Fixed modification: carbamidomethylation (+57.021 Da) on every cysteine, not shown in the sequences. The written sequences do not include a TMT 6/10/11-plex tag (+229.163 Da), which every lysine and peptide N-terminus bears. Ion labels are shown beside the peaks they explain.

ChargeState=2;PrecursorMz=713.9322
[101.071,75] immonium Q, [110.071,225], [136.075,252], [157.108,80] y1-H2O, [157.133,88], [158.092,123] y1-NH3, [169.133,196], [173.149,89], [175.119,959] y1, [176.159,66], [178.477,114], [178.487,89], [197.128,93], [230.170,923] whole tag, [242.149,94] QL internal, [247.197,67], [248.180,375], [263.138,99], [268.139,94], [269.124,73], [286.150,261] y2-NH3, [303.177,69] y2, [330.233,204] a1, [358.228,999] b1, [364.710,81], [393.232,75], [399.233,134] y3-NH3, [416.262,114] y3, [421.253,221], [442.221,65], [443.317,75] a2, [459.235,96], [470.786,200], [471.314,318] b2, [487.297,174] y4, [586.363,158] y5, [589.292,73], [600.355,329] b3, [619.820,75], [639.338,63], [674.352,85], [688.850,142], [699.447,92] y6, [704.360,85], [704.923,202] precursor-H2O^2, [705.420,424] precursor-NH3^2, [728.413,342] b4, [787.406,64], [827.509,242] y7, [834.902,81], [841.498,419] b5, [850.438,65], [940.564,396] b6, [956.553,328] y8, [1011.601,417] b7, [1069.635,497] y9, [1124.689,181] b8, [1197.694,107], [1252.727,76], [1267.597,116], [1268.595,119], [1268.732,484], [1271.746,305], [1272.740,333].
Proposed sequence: QIEQLVALQR, probability 99%
Molecular formula: C60[13C]4H112N17[15N]O18
Monoisotopic mass: 1425.8507 Da
Mass error: -0.6 ppm
Cleavages seen: 9 of 9
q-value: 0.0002
Protein match: C4-type zinc ribbon domain-containing protein (DQK91_07110, A0A6P1ZM74)
Position in protein: 7-16
Measured neutral mass: 1425.850 Da
Residues whose order the peaks leave open: none

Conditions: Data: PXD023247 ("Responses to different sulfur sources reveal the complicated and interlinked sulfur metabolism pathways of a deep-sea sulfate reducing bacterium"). Sample: Oceanidesulfovibrio marinus. Sample conditions: run type: fraction series; strain: CS1; material: cells. Digestion was done with trypsin. Note that the data were acquired on Q Exactive Plus with HCD fragmentation.